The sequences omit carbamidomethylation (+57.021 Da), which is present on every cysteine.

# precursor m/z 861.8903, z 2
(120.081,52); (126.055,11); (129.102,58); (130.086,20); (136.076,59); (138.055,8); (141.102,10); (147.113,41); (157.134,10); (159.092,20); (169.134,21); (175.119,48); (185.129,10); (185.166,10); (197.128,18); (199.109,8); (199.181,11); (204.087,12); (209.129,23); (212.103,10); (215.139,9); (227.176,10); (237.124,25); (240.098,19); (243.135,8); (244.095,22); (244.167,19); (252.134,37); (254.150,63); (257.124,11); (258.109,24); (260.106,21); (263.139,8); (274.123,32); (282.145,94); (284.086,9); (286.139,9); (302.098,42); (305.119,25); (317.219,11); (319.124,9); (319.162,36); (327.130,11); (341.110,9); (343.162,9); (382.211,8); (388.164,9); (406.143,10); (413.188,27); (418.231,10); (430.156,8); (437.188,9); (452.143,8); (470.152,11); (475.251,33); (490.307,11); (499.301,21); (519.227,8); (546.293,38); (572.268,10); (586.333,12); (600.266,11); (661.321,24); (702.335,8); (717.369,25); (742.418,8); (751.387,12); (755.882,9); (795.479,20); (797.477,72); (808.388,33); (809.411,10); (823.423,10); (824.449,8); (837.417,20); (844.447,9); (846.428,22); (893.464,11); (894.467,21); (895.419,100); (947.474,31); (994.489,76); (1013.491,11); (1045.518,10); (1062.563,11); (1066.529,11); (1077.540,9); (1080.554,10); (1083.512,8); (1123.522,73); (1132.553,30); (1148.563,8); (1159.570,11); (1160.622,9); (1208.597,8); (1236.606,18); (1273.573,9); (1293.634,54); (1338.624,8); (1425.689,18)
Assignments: 147.113 y1+, 319.162 y3+, 418.231 y4+, 475.251 y5+, 546.293 y6+, 661.321 y7+, 808.388 y8+, 895.419 y9+, 994.489 y10+, 1123.522 y11+, 1236.606 y12+, 1293.634 y13+, 302.098 b3+, 430.156 b4+, 600.266 b6+, 129.102 y1-H2O+, 130.086 y1-NH3+, 702.335 y14-H2O++, 284.086 b3-H2O+, 470.152 b5-NH3+, 572.268 a6+, 244.095 int. DAG, 343.162 int. DAGV, 120.081 F immonium
Suggested sequence: N[Deamidated]GEQGLEVSFDAGVGDK
Estimated confidence: fairly confident
Mods: deamidation on N1 | Formula: C72H111N19O30 | Calculated monoisotopic mass: 1721.7744 Da | Bonds covered: 13 of 16

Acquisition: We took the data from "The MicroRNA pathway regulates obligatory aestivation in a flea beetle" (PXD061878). Origin (species): Psylliodes chrysocephalus. The study asks whether the microRNA pathway regulates obligatory summer dormancy (aestivation) in the cabbage stem flea beetle. Female adults fed dsRNA against Dicer-1 and Drosha, or control dsRNA against GFP, were sampled before aestivation (5 days) and during aestivation (15 days), with controls also at 30 days. Whole-body proteomes were compared by label-free quantification. Conditions of this sample: material: whole body, adult females (pool of 4). For digestion, trypsin was used. Instrument: Q Exactive (fragmentation by HCD).